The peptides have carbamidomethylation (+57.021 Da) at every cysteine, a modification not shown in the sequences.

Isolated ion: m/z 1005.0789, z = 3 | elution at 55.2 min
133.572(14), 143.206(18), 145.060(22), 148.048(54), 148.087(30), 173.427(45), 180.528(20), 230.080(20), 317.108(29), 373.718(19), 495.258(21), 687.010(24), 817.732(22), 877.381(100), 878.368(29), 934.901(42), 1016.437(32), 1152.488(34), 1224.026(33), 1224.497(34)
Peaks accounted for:
y4	495.258
y20^2	877.381
y21^2	934.901
y22^2	1016.437
y26^2	1152.488
y28^2	1224.497
b2	145.060
Putative IDs:
1) SGGNSYGSGGASYN(deam)PGSHGGYGGGSGGGSSYQGK [50%]
2) SGGN(deam)SYGSGGASYNPGSHGGYGGGSGGGSSYQGK [10%]
The peaks do not settle the modification site.

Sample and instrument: Taxonomy: Homo sapiens. Sample details: strain: HEK293T; material: cells; genotype: 3x-FLAG empty vector; treatment: anti-FLAG pull-down; extract: anti-FLAG immunoprecipitation. Digested with trypsin. Which instrument and fragmentation? Orbitrap Fusion and HCD.